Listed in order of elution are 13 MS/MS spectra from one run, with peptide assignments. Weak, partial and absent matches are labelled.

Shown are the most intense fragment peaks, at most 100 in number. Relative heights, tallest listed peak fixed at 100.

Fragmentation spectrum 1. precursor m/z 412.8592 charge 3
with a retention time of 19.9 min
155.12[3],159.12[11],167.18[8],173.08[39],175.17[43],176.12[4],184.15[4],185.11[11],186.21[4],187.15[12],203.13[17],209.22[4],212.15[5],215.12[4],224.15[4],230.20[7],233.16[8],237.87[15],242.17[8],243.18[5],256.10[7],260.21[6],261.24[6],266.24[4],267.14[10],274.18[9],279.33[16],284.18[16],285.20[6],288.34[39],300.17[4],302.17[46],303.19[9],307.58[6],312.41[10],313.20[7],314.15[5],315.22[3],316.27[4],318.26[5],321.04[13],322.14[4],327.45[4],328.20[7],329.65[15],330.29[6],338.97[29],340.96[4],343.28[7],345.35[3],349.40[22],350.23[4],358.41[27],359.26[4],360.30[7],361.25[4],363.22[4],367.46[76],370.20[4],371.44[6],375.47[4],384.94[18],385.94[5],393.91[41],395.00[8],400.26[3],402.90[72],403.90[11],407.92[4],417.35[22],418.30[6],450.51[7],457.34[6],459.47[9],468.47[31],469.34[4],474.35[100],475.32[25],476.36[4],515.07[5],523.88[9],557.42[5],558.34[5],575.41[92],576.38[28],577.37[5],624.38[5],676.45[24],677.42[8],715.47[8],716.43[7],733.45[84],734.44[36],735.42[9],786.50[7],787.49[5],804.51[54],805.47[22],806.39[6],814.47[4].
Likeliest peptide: SVDN(+0.98)M(+15.99)GGRVER
Confidence in the match: fairly high, 85%
Runners-up: other (very low, 15%)
Assigned peaks: 175.17 y1, 468.47 y8^2, 575.41 y10^2, 187.15 b2, 302.17 b3, 417.35 b4, 284.18 b3-H2O, 159.12 a2, 418.30 b4+i

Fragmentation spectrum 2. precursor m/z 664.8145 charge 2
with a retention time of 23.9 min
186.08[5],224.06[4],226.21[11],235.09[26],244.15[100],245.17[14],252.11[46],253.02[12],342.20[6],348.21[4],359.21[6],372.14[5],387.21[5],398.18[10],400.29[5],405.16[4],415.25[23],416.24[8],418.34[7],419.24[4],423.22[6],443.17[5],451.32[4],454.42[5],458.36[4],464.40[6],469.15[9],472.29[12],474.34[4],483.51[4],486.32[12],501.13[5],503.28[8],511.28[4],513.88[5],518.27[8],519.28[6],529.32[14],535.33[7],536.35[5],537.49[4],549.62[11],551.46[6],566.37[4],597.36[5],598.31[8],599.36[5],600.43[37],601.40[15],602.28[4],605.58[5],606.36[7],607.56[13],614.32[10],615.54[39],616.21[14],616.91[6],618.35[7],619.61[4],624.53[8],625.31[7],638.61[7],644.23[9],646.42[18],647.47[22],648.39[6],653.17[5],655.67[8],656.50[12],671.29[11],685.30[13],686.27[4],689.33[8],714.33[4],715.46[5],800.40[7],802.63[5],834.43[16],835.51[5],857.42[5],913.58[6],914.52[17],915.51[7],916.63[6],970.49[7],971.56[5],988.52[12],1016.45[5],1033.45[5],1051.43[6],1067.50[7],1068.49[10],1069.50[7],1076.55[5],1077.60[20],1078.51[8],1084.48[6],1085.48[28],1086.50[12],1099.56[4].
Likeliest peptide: NHYAQAN(+0.98)GIDPK
Confidence in the match: high, 98%
Assigned peaks: 244.15 y2, 359.21 y3, 472.29 y4, 529.32 y5, 644.23 y6, 715.46 y7, 914.52 y9, 1077.60 y10, 252.11 b2, 415.25 b3, 486.32 b4, 614.32 b5, 685.30 b6, 800.40 b7, 857.42 b8, 970.49 b9, 1085.48 b10, 226.21 y2-H2O, 342.20 y3-NH3, 511.28 y5-H2O, 235.09 b2-NH3, 398.18 b3-NH3, 469.15 b4-NH3, 597.36 b5-NH3, 1067.50 b10-H2O, 1068.49 b10-NH3, 224.06 a2, 387.21 a3, 655.67 p-H2O^2, 416.24 b3+i, 686.27 b6+i, 915.51 y9+i, 971.56 b9+i, 1069.50 b10-NH3+i, 1078.51 y10+i, 1086.50 b10+i

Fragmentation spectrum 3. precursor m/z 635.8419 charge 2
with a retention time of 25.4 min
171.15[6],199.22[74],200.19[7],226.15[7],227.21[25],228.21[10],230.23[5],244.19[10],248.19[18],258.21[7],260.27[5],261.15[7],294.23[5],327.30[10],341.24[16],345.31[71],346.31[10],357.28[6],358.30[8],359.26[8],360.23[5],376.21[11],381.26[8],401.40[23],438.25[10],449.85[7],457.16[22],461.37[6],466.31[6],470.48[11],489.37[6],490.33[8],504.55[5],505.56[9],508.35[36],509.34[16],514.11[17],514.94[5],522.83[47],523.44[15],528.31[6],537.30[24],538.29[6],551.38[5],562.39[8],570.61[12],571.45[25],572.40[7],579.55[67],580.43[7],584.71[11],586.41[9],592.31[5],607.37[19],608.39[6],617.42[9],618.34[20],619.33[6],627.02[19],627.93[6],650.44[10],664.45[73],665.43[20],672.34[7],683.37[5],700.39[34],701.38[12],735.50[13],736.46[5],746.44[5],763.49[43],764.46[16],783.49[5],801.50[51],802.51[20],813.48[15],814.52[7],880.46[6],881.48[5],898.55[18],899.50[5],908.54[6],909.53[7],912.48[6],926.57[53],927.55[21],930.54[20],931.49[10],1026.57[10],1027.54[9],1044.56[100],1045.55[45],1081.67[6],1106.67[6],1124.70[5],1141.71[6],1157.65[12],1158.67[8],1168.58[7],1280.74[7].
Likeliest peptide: IINEHGVYPTK
Confidence in the match: high, 99%
Assigned peaks: 248.19 y2, 345.31 y3, 508.35 y4, 664.45 y6, 801.50 y7, 401.40 y7^2, 930.54 y8, 1044.56 y9, 522.83 y9^2, 1157.65 y10, 579.55 y10^2, 227.21 b2, 341.24 b3, 763.49 b7, 926.57 b8, 1124.70 b10, 230.23 y2-H2O, 327.30 y3-H2O, 490.33 y4-H2O, 783.49 y7-H2O, 912.48 y8-H2O, 1026.57 y9-H2O, 746.44 b7-NH3, 908.54 b8-H2O, 909.53 b8-NH3, 1106.67 b10-H2O, 199.22 a2, 735.50 a7, 898.55 a8, 607.37 y5 or b5, 627.02 p-H2O^2, 509.34 y4+i, 665.43 y6+i, 764.46 b7+i, 802.51 y7+i, 927.55 b8+i, 931.49 y8+i, 1045.55 y9+i, 1158.67 y10+i

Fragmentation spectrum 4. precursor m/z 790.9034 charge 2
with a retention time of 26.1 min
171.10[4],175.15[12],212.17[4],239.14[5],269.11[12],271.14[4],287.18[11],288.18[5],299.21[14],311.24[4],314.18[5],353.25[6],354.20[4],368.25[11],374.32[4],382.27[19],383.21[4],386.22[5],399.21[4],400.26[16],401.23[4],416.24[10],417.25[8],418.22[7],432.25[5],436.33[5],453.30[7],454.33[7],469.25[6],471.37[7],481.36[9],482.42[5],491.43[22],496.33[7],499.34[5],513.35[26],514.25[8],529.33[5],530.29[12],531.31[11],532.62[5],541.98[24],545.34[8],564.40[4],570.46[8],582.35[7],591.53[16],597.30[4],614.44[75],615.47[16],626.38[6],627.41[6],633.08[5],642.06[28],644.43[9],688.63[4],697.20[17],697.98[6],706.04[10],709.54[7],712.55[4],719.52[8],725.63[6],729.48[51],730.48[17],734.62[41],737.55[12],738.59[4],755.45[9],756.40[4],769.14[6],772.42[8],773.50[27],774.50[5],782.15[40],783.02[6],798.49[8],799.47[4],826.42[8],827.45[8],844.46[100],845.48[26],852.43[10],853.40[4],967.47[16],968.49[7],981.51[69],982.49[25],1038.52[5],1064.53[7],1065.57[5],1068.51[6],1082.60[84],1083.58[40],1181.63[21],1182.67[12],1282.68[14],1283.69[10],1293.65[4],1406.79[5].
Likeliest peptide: IGQTVTHN(+0.98)DTPQIR
Confidence in the match: high, 99%
Assigned peaks: 175.15 y1, 416.24 y3, 513.35 y4, 614.44 y5, 729.48 y6, 844.46 y7, 981.51 y8, 491.43 y8^2, 1082.60 y9, 541.98 y9^2, 1181.63 y10, 591.53 y10^2, 1282.68 y11, 642.06 y11^2, 706.04 y12^2, 734.62 y13^2, 171.10 b2, 299.21 b3, 400.26 b4, 499.34 b5, 737.55 b7, 852.43 b8, 967.47 b9, 1068.51 b10, 1293.65 b12, 1406.79 b13, 399.21 y3-NH3, 496.33 y4-NH3, 597.30 y5-NH3, 826.42 y7-H2O, 827.45 y7-NH3, 1064.53 y9-H2O, 382.27 b4-H2O, 481.36 b5-H2O, 582.35 b6-H2O, 719.52 b7-H2O, 471.37 a5, 782.15 p-H2O^2, 401.23 b4+i, 514.25 y4+i, 615.47 y5+i, 730.48 y6+i, 738.59 b7+i, 845.48 y7+i, 853.40 b8+i, 968.49 b9+i, 982.49 y8+i, 1083.58 y9+i, 1182.67 y10+i, 1283.69 y11+i

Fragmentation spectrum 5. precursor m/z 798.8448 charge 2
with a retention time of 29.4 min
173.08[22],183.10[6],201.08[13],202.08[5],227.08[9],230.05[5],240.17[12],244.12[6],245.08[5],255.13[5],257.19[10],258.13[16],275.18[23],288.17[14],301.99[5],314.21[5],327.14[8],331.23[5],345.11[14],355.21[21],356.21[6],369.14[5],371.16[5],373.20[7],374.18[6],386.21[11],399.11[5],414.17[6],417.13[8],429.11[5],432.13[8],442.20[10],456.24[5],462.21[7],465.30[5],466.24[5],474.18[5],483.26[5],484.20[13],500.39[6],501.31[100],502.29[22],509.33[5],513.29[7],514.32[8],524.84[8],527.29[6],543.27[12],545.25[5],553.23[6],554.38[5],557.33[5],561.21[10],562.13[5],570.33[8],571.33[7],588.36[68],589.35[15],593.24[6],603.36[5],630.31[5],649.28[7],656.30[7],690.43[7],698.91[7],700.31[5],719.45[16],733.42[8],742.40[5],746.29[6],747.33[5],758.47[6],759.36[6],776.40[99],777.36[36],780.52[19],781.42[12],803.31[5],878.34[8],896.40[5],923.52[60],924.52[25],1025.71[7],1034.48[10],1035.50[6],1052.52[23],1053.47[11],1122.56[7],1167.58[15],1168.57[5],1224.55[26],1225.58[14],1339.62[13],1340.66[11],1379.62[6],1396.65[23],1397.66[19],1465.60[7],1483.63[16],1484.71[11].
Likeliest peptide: LSGN(+0.98)GDEFGMSPEQK
Confidence in the match: high, 98%
Assigned peaks: 275.18 y2, 501.31 y4, 588.36 y5, 719.45 y6, 776.40 y7, 923.52 y8, 1052.52 y9, 1167.58 y10, 1224.55 y11, 1339.62 y12, 1396.65 y13, 698.91 y13^2, 1483.63 y14, 742.40 y14^2, 201.08 b2, 258.13 b3, 373.20 b4, 545.25 b6, 878.34 b9, 257.19 y2-H2O, 386.21 y3-H2O, 483.26 y4-H2O, 484.20 y4-NH3, 570.33 y5-H2O, 758.47 y7-H2O, 759.36 y7-NH3, 1034.48 y9-H2O, 1379.62 y13-NH3, 1465.60 y14-H2O, 183.10 b2-H2O, 240.17 b3-H2O, 355.21 b4-H2O, 527.29 b6-H2O, 656.30 b7-H2O, 803.31 b8-H2O, 173.08 a2, 502.29 y4+i, 589.35 y5+i, 777.36 y7+i, 924.52 y8+i, 1053.47 y9+i, 1168.57 y10+i, 1225.58 y11+i, 1340.66 y12+i, 1397.66 y13+i, 1484.71 y14+i

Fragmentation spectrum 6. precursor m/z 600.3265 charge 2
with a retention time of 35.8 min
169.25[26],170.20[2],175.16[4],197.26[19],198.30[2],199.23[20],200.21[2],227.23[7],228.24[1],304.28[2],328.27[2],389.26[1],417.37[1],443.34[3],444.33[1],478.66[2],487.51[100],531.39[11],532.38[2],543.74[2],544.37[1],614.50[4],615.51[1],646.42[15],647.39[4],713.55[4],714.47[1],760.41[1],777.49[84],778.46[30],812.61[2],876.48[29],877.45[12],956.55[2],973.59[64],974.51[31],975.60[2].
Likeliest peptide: LLPVMDNLER
Confidence in the match: high, 99%
Assigned peaks: 175.16 y1, 304.28 y2, 417.37 y3, 531.39 y4, 646.42 y5, 777.49 y6, 876.48 y7, 973.59 y8, 487.51 y8^2, 227.23 b2, 199.23 a2, 532.38 y4+i, 647.39 y5+i, 778.46 y6+i, 877.45 y7+i, 974.51 y8+i

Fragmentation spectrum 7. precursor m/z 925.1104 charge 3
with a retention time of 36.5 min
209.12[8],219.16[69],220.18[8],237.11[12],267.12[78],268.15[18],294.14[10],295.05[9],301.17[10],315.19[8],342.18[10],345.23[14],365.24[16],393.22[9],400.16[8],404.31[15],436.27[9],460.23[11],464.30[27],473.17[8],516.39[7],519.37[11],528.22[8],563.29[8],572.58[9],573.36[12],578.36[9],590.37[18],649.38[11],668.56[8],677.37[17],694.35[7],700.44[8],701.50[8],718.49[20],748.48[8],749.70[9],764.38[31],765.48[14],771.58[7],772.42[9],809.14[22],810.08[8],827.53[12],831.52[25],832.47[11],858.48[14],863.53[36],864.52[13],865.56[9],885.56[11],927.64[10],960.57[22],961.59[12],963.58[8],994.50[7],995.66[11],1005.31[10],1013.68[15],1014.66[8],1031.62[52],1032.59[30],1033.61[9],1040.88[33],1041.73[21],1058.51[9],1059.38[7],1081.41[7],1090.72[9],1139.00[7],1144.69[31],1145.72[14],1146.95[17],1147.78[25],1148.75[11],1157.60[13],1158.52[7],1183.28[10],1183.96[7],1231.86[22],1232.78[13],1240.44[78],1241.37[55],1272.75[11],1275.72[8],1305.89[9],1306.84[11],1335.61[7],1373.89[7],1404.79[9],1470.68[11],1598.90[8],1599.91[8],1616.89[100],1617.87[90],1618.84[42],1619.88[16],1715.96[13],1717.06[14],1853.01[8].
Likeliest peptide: YMN(+0.98)ANVAGVHVPDEMIAELQADKEK
Confidence in the match: fairly high, 85%
Runners-up: YMNAN(+0.98)VAGVHVPDEMIAELQADKEK (very low, 15%)
The fragments leave the site open.
Assigned peaks under the best match: 404.31 y3, 519.37 y4, 590.37 y5, 718.49 y6, 831.52 y7, 960.57 y8, 1031.62 y9, 516.39 y9^2, 1144.69 y10, 1275.72 y11, 1404.79 y12, 1616.89 y14, 809.14 y14^2, 1715.96 y15, 858.48 y15^2, 1853.01 y16, 1005.31 y18^2, 1040.88 y19^2, 1240.44 y23^2, 1305.89 y24^2, 694.35 b6, 1058.51 b10, 1157.60 b11, 700.44 y6-H2O, 701.50 y6-NH3, 1013.68 y9-H2O, 393.22 b3-NH3, 464.30 b4-NH3, 677.37 b6-NH3, 267.12 a2, 832.47 y7+i, 961.59 y8+i, 1032.59 y9+i, 1059.38 b10+i, 1145.72 y10+i, 1158.52 b11+i, 1617.87 y14+i, 1717.06 y15+i

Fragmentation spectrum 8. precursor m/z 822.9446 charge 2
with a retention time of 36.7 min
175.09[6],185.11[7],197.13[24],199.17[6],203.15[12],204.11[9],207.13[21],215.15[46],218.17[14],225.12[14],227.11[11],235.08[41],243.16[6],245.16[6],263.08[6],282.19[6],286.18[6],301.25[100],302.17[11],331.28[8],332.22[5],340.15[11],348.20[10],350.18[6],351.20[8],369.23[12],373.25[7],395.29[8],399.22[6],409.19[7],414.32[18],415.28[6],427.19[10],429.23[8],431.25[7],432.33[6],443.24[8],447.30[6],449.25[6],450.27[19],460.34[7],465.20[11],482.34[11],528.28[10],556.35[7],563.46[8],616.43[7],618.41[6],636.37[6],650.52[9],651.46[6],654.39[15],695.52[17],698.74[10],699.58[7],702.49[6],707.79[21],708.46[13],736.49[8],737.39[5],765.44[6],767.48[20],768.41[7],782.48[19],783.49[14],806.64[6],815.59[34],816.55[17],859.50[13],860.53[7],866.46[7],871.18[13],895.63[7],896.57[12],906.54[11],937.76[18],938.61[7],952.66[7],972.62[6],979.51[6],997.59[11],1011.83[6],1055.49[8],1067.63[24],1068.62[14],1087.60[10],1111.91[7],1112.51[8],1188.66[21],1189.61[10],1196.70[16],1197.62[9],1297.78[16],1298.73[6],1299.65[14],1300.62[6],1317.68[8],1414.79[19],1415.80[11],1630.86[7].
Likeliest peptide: YALTEN(+0.98)GISPLAIPGK
Confidence in the match: high, 98%
Assigned peaks: 301.25 y3, 414.32 y4, 695.52 y7, 782.48 y8, 895.63 y9, 952.66 y10, 1067.63 y11, 1196.70 y12, 1297.78 y13, 235.08 b2, 348.20 b3, 449.25 b4, 765.44 y8-NH3, 218.17 b2-NH3, 431.25 b4-H2O, 207.13 a2, 415.28 y4+i, 1068.62 y11+i, 1197.62 y12+i, 1298.73 y13+i

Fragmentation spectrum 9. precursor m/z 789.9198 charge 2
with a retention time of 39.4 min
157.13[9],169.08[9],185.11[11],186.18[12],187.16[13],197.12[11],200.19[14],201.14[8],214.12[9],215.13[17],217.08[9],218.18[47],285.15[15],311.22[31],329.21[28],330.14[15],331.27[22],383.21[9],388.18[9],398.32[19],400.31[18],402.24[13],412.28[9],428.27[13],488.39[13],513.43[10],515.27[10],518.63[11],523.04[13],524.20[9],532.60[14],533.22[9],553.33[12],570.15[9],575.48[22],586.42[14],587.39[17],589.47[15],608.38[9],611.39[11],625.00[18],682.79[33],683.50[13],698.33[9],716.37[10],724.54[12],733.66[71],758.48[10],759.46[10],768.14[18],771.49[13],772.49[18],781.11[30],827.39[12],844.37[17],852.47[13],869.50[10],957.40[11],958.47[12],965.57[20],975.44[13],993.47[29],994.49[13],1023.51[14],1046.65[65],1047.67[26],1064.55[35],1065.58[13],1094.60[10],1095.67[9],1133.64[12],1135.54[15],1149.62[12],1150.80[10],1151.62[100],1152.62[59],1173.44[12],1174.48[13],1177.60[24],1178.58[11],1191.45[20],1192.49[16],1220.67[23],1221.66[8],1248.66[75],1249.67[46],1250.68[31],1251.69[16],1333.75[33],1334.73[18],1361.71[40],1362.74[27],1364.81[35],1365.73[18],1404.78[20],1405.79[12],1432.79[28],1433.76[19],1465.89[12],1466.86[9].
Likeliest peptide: ITNVGELEDALALAK with a sodium ion in place of a proton (+21.982 Da) (unlocalised)
Confidence in the match: fairly high, 90%
Assigned peaks: 218.18 y2, 331.27 y3, 402.24 y4, 515.27 y5, 586.42 y6, 852.47 y8, 965.57 y9, 1094.60 y10, 1151.62 y11, 1250.68 y12, 1364.81 y13, 682.79 y13^2, 1465.89 y14, 733.66 y14^2, 215.13 b2, 329.21 b3, 428.27 b4, 993.47 b9, 1064.55 b10, 1177.60 b11, 1248.66 b12, 1361.71 b13, 1432.79 b14, 200.19 y2-H2O, 1133.64 y11-H2O, 197.12 b2-H2O, 311.22 b3-H2O, 975.44 b9-H2O, 187.16 a2, 400.31 a4, 1149.62 a11, 1220.67 a12, 1404.78 a14, 781.11 p-H2O^2, 994.49 b9+i, 1065.58 b10+i, 1095.67 y10+i, 1152.62 y11+i, 1178.58 b11+i, 1249.67 b12+i, 1251.69 y12+i, 1362.74 b13+i, 1365.73 y13+i, 1433.76 b14+i, 1466.86 y14+i

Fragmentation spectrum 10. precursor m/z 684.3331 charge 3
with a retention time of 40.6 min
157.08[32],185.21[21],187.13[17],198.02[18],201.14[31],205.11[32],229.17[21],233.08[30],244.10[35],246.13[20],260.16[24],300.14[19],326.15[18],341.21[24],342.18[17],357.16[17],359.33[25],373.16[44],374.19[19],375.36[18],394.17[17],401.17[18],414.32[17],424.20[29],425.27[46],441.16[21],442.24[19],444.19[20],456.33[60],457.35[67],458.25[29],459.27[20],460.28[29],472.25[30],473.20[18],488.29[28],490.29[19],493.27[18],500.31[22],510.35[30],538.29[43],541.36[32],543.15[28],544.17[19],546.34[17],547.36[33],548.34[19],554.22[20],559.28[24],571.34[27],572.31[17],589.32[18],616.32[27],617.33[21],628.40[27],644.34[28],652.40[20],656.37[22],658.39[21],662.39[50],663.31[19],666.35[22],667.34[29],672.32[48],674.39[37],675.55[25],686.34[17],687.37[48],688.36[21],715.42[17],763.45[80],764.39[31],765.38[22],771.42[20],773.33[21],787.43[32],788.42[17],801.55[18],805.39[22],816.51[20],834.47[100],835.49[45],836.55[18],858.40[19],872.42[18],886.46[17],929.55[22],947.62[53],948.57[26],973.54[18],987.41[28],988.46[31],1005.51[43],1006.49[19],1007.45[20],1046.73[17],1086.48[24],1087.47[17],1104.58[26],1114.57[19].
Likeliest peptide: TMTPDQMAEVLATN(+0.98)GMLVK
Confidence in the match: fairly high, 95%
Assigned peaks: 246.13 y2, 359.33 y3, 490.29 y4, 547.36 y5, 662.39 y6, 763.45 y7, 834.47 y8, 947.62 y9, 1046.73 y10, 233.08 b2, 546.34 b5, 674.39 b6, 805.39 b7, 1005.51 b9, 1104.58 b10, 229.17 y2-NH3, 644.34 y6-H2O, 816.51 y8-H2O, 858.40 b8-H2O, 987.41 b9-H2O, 1086.48 b10-H2O, 205.11 a2, 663.31 y6+i, 764.39 y7+i, 835.49 y8+i, 948.57 y9+i, 1006.49 b9+i, 1087.47 b10-H2O+i

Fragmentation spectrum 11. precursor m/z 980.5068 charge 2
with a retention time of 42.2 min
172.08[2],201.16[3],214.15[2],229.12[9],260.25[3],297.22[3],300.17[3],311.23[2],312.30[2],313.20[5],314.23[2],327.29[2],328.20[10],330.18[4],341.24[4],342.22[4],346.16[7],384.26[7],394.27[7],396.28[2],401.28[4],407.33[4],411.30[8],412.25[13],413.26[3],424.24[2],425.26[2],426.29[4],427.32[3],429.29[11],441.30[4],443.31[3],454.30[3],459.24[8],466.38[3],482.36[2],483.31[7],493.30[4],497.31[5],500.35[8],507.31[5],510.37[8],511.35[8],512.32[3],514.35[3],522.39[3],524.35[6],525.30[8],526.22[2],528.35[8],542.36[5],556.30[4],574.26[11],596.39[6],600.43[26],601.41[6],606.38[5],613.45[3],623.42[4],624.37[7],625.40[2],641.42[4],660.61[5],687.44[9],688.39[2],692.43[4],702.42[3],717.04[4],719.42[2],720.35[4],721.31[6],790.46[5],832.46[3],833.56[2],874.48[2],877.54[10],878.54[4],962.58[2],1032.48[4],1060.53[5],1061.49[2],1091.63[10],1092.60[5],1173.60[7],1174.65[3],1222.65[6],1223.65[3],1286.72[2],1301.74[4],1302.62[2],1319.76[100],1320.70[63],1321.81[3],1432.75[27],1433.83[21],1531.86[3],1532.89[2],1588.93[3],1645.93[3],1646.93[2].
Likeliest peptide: VTNGGVLPMITSCSPGWIK
Confidence in the match: high, 99%
Assigned peaks: 260.25 y2, 600.43 y5, 687.44 y6, 790.46 y7, 877.54 y8, 1091.63 y10, 1222.65 y11, 1319.76 y12, 1432.75 y13, 717.04 y13^2, 1531.86 y14, 1588.93 y15, 1645.93 y16, 201.16 b2, 429.29 b5, 528.35 b6, 641.42 b7, 1301.74 y12-H2O, 297.22 b3-H2O, 411.30 b5-H2O, 412.25 b5-NH3, 510.37 b6-H2O, 511.35 b6-NH3, 623.42 b7-H2O, 624.37 b7-NH3, 401.28 a5, 500.35 a6, 613.45 a7, 413.26 b5-NH3+i, 512.32 b6-NH3+i, 601.41 y5+i, 625.40 b7-NH3+i, 688.39 y6+i, 878.54 y8+i, 1092.60 y10+i, 1223.65 y11+i, 1320.70 y12+i, 1433.83 y13+i, 1532.89 y14+i, 1646.93 y16+i

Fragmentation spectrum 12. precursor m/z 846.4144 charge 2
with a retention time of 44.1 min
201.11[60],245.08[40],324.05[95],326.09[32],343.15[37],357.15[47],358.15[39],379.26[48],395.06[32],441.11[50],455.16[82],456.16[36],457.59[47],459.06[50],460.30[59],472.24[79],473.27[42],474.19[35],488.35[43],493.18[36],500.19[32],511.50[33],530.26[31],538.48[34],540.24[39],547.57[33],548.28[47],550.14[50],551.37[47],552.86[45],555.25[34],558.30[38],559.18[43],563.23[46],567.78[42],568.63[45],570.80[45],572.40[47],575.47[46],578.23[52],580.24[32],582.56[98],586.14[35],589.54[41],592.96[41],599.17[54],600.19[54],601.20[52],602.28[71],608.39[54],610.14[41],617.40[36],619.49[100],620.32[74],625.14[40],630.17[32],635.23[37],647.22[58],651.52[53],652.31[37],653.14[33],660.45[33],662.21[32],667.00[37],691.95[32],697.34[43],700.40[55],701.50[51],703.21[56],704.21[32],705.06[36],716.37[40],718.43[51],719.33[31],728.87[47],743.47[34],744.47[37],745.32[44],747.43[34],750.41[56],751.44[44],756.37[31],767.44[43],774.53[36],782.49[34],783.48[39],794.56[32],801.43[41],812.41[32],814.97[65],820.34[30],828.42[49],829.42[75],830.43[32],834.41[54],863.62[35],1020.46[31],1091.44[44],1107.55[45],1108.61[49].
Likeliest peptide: DINELQ(+0.98)DIMPEVFK
Confidence in the match: low, 40%
Runners-up: DIN(+0.98)ELQDIMPEVFK (very low, 5%); other (low, 55%)
The fragments leave the site open.
Assigned peaks under the best match: 619.49 y5, 750.41 y6, 863.62 y7, 1107.55 y9, 343.15 b3, 472.24 b4, 829.42 b7, 201.11 a2, 830.43 b7+i

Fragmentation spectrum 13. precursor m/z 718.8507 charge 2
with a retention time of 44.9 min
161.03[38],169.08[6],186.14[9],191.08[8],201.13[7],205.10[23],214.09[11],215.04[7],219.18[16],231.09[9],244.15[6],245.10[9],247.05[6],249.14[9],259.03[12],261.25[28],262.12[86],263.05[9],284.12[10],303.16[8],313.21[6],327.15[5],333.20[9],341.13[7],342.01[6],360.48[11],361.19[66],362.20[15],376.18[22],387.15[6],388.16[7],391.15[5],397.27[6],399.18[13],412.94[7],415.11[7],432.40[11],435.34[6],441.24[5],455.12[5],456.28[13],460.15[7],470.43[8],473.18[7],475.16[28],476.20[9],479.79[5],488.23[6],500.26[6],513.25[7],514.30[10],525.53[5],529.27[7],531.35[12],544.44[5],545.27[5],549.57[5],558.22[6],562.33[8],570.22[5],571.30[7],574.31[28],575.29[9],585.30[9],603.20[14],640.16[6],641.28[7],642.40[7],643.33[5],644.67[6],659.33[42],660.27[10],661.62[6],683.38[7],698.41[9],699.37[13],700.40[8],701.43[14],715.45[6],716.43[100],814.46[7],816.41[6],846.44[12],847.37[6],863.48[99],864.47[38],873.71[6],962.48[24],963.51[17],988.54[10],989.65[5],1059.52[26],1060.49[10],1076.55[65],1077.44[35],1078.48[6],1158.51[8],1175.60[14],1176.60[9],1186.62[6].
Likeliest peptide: (+43.01)-AFVNVFGPWDNK
Confidence in the match: fairly high, 85%
Runners-up: other (very low, 15%)
Assigned peaks: 261.25 y2, 376.18 y3, 562.33 y4, 659.33 y5, 716.43 y6, 863.48 y7, 432.40 y7^2, 962.48 y8, 1076.55 y9, 1175.60 y10, 262.12 b2, 361.19 b3, 475.16 b4, 574.31 b5, 545.27 y4-NH3, 641.28 y5-H2O, 699.37 y6-NH3, 846.44 y7-NH3, 1059.52 y9-NH3, 1158.51 b10-H2O, 333.20 a3, 362.20 b3+i, 476.20 b4+i, 575.29 b5+i, 660.27 y5+i, 700.40 y6-NH3+i, 847.37 y7-NH3+i, 864.47 y7+i, 963.51 y8+i, 1060.49 y9-NH3+i, 1077.44 y9+i

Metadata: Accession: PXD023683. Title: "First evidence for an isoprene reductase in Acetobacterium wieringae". Sample conditions: organism: enrichment culture (Acetobacterium wieringae and Comamonas sp.); material: cells; medium: H2/bicarbonate minimal medium; treatment: isoprene; time: 10 days. Digestion: trypsin. The mass spectrometer used was Orbitrap Fusion Lumos, with HCD as the fragmentation method. The fragment scans are low resolution (about ±0.5 m/z).